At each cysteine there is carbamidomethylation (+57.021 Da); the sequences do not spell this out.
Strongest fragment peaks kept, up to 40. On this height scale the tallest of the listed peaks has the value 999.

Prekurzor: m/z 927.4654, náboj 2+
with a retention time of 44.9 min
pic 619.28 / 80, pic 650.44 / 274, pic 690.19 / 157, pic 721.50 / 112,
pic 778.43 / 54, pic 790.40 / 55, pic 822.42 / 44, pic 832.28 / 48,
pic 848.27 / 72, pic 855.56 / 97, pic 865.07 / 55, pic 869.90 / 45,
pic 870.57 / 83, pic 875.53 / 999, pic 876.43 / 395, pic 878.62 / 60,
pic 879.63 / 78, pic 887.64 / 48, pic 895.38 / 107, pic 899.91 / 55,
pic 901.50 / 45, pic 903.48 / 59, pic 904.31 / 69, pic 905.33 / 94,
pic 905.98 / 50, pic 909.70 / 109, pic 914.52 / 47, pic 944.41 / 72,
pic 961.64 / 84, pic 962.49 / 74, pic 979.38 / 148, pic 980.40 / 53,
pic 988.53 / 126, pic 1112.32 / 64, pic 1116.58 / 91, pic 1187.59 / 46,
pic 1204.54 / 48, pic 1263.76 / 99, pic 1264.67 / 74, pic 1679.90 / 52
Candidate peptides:
#1 GGTQSCFQLPGAPSKYR (confidence 0.99)
Modified residues: only the fixed ones
Calculated monoisotopic mass: 1852.8890 Da
Precursor error: +14.7 ppm
Explained intensity: 62%
Measured neutral mass: 1852.916 Da
Order not fixed by the main ion series: T3-C6, P13-Y16
Marked peaks: 650.44 y5; 721.50 y6; 778.43 y7; 848.27 b8-H2O; 870.57 y15++; 875.53 y8; 876.43 y8 iso1; 979.38 b9; 980.40 b9 iso1; 988.53 y9; 1116.58 y10; 1187.59 b12-NH3; 1204.54 b12; 1263.76 y11; 1264.67 y11 iso1; 1679.90 b16

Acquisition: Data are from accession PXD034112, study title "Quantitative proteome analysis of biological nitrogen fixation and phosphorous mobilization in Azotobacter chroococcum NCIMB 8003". Sample conditions: organism: Azotobacter chroococcum; strain: NCIMB 8003; material: cells. Proteins were digested with trypsin. Fragmentation by CID; spectra measured on Orbitrap Fusion. Fragment m/z values are accurate only to about 0.5.